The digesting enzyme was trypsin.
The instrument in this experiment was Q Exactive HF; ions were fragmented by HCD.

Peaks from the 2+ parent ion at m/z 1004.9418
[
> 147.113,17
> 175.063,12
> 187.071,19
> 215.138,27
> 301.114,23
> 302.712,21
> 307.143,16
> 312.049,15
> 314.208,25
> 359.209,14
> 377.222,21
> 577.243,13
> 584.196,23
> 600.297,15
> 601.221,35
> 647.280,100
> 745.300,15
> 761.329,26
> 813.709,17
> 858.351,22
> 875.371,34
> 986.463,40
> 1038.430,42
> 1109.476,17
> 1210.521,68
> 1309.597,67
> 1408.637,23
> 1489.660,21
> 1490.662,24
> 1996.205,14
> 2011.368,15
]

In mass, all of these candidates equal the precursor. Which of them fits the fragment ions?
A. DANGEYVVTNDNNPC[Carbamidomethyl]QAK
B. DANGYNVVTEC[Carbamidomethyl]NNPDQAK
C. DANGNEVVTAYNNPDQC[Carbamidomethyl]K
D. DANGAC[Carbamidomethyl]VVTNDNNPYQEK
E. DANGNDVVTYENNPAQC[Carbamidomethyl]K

Pick C, DANGNEVVTAYNNPDQC[Carbamidomethyl]K.

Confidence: 99%
Fragment ions: {"147.113": "y1", "187.071": "b2", "301.114": "b3", "307.143": "y2", "584.196": "b6-17", "601.221": "b6", "647.280": "y5", "761.329": "y6", "858.351": "y7-17", "875.371": "y7", "1038.430": "y8", "1109.476": "y9", "1210.521": "y10", "1309.597": "y11", "1408.637": "y12"}